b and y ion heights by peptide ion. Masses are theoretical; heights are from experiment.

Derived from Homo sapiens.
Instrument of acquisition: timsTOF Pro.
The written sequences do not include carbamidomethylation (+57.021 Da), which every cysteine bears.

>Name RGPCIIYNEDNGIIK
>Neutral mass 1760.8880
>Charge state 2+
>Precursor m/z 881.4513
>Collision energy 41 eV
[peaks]
260.197 <100> y2,
373.281 <51> y3,
430.302 <6> y4,
471.213 <49> b4,
544.345 <96> y5,
584.297 <73> b5,
659.372 <37> y6,
697.381 <61> b6,
788.415 <40> y7,
860.445 <36> b7,
902.458 <8> y8,
974.488 <24> b8,
1065.521 <33> y9,
1103.530 <45> b9,
1178.605 <12> y10,
1218.557 <39> b10,
1291.689 <31> y11,
1389.622 <25> b12,
1502.706 <6> b13,
1615.790 <41> b14

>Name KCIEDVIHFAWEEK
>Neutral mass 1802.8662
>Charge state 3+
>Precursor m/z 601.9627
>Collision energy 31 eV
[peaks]
276.155 <43> y2,
289.133 <9> b2,
405.195 <33> y6^2,
405.198 <50> y3,
473.725 <38> y7^2,
498.253 <64> b8^2,
530.267 <53> y8^2,
531.260 <35> b4,
571.787 <26> b9^2,
579.801 <40> y9^2,
591.277 <44> y4,
607.305 <73> b10^2,
646.286 <43> b5,
662.314 <45> y5,
700.345 <63> b11^2,
701.836 <20> y11^2,
745.355 <37> b6,
758.378 <47> y12^2,
809.383 <100> y6,
829.388 <44> b13^2,
838.393 <68> y13^2,
858.439 <32> b7,
946.442 <38> y7,
1059.526 <20> y8,
1213.603 <9> b10,
1273.621 <9> y10

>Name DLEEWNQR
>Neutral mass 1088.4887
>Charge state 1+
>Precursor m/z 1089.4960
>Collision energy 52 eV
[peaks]
303.178 <89> y2,
358.161 <100> b3,
603.300 <69> y4,
673.283 <69> b5,
732.342 <62> y5,
787.326 <14> b6,
861.385 <60> y6,
974.469 <64> y7

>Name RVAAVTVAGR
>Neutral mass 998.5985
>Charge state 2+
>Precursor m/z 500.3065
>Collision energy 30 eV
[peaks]
398.251 <64> b4,
402.246 <75> y4,
497.319 <100> b5,
503.294 <46> y5,
598.367 <84> b6,
673.399 <61> y7,
697.436 <18> b7,
744.436 <89> y8,
768.473 <18> b8,
825.494 <16> b9,
843.505 <62> y9

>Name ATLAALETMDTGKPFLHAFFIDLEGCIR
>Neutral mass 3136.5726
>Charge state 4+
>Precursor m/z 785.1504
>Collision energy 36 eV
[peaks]
286.176 <75> b3,
357.213 <60> b4,
428.250 <15> b5,
448.234 <24> y3,
488.250 <19> y8^2,
505.255 <24> y4,
541.334 <8> b6,
634.298 <100> y5,
635.318 <36> y10^2,
670.377 <41> b7,
739.366 <42> y12^2,
747.382 <60> y6,
771.425 <46> b8,
795.909 <8> y13^2,
830.934 <31> b16^2,
862.409 <37> y7,
902.465 <18> b9,
917.969 <36> y15^2,
975.493 <21> y8,
982.017 <59> y16^2,
1008.517 <30> b19^2,
1061.051 <37> y18^2,
1118.540 <24> b11,
1118.565 <73> y19^2,
1122.561 <29> y9,
1184.085 <16> y20^2,
1234.609 <44> y21^2,
1269.630 <37> y10,
1299.130 <9> y22^2,
1340.667 <21> y11,
1477.726 <21> y12

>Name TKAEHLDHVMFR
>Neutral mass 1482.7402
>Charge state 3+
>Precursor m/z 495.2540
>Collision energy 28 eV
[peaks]
301.187 <32> b3,
322.187 <7> y2,
345.181 <41> y5^2,
453.228 <54> y3,
466.733 <32> b8^2,
527.766 <62> y8^2,
552.296 <27> y4,
592.287 <33> y9^2,
627.806 <52> y10^2,
689.355 <27> y5,
804.382 <100> y6,
917.466 <8> y7,
932.458 <16> b8

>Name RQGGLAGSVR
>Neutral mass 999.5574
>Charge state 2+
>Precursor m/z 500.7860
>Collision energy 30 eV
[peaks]
399.210 <13> b4,
418.241 <87> y4,
489.278 <48> y5,
512.294 <89> b5,
583.331 <84> b6,
640.353 <100> b7,
716.405 <51> y8,
727.385 <51> b8,
826.453 <29> b9,
844.464 <52> y9

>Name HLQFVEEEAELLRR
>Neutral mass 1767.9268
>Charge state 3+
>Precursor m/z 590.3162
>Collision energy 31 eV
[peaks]
251.150 <31> b2,
331.220 <22> y2,
508.280 <45> y8^2,
526.277 <38> b4,
572.801 <59> y9^2,
622.336 <64> y10^2,
625.346 <57> b5,
695.870 <26> y11^2,
757.468 <11> y6,
759.899 <72> y12^2,
797.915 <30> b13^2,
816.441 <100> y13^2,
883.431 <38> b7,
1144.596 <8> y9